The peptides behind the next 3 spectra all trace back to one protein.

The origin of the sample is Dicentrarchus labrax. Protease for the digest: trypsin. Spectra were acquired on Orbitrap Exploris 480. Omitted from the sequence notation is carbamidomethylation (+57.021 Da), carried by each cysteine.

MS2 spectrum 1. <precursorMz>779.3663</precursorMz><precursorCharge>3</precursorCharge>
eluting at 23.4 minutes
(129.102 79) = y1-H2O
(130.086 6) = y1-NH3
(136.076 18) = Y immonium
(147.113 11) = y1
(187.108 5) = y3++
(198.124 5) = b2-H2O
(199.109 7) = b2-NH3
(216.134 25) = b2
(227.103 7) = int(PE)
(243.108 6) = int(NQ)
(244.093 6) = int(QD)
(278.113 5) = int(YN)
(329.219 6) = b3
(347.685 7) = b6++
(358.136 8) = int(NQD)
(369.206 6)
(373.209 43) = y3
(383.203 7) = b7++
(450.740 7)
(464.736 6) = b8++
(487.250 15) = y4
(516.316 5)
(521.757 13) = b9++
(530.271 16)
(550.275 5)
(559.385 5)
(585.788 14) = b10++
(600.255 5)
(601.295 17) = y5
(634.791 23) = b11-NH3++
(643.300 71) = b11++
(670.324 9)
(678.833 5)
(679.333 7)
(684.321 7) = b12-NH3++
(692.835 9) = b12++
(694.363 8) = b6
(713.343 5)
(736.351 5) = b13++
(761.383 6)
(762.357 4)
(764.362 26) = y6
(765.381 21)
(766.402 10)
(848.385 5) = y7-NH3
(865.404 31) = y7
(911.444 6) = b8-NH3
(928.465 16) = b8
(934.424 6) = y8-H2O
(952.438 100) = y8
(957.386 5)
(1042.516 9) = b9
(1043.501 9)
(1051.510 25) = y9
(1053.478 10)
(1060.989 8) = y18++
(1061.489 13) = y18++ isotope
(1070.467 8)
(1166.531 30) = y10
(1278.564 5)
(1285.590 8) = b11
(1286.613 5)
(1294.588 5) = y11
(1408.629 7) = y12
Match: SKLNNHAYNQDVSTYNNPEK
Probability correct: 99%

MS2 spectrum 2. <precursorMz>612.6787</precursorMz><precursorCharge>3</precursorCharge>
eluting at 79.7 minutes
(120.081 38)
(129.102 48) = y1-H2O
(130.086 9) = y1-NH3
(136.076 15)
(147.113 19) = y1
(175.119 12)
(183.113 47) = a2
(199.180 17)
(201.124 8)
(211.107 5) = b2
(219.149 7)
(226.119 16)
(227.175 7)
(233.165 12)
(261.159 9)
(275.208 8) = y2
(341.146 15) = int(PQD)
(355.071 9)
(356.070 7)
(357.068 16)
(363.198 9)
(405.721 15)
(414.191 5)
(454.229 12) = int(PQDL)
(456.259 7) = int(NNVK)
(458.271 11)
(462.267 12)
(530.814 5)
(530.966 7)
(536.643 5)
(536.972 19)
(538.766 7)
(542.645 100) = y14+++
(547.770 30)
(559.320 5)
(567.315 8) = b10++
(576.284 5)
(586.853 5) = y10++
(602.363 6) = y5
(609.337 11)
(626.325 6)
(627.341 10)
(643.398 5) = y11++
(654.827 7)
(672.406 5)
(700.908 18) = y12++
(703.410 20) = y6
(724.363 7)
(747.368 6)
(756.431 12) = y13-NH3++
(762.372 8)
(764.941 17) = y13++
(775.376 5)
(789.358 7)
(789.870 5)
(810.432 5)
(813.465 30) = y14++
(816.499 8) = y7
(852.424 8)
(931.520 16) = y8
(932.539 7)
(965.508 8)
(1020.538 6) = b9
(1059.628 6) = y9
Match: [Gln->pyro-Glu]-QVPQDLLKDITNNVKK
Probability correct: 99%

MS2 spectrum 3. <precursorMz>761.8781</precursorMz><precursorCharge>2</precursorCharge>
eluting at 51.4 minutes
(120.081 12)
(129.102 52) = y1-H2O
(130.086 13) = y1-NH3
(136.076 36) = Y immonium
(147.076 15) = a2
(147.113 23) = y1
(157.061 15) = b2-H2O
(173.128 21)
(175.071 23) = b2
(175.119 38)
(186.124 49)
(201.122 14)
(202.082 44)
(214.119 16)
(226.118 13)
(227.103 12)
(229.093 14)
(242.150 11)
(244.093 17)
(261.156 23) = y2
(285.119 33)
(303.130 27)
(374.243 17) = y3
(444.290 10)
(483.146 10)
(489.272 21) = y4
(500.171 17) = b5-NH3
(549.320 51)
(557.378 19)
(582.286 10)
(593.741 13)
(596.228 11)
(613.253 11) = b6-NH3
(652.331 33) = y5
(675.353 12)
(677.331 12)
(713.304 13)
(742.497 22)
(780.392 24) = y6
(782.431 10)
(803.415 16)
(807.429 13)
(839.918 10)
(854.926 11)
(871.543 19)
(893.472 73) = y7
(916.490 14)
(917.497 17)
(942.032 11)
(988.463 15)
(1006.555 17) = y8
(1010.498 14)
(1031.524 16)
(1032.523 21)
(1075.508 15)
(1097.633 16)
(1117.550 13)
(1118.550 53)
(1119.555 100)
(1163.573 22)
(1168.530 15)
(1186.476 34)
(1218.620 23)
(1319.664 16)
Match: SSNNNILQYDLNK
Probability correct: 99%

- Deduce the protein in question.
  Apolipoprotein Ba (apoba, A0A8C4DSJ0).